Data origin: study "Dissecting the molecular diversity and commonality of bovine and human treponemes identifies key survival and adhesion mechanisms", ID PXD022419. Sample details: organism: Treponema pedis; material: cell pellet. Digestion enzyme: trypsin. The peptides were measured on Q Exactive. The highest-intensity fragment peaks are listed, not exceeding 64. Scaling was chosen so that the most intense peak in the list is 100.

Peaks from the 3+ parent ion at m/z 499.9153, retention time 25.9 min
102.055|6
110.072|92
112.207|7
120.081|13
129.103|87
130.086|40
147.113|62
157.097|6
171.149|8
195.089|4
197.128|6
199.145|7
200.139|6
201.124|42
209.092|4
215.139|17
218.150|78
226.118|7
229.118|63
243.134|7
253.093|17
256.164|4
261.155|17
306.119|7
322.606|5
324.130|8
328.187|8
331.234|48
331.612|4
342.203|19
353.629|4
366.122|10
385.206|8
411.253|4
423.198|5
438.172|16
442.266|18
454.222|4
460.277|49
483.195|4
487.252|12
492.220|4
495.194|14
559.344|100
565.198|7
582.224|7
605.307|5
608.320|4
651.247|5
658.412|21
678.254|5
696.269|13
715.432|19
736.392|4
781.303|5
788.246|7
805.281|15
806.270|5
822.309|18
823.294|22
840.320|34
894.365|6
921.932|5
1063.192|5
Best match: NGEHGSNSGVVEIAK (0.99)
Mods: none
Elemental formula: C61H100N20O24
Monoisotopic mass: 1496.7219 Da
Error: +1.4 ppm
Share of listed intensity explained: 84%
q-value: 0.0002
Source protein: Phosphatase/nucleotidase (TPE_0660, S6A320)
Residues: 260-274
Marked peaks:
102.055,immonium E
110.072,immonium H
129.103,y1-H2O
130.086,y1-NH3
147.113,y1
157.097,internal GV
171.149,internal VV-CO
195.089,internal HG
199.145,internal VV
200.139,y2-H2O
201.124,y2-NH3
215.139,internal EI-CO
218.150,y2
229.118,internal VE
243.134,internal EI
256.164,internal GVV
306.119,internal GEH-H2O
324.130,internal GEH
328.187,internal VVE
331.234,y3
342.203,internal VEI
385.206,internal GVVE
438.172,b4
442.266,y4-H2O
460.277,y4
495.194,b5
559.344,y5
565.198,b6-NH3
582.224,b6
658.412,y6
678.254,b7-H2O
696.269,b7
715.432,y7
822.309,b9-H2O
823.294,b9-NH3
840.320,b9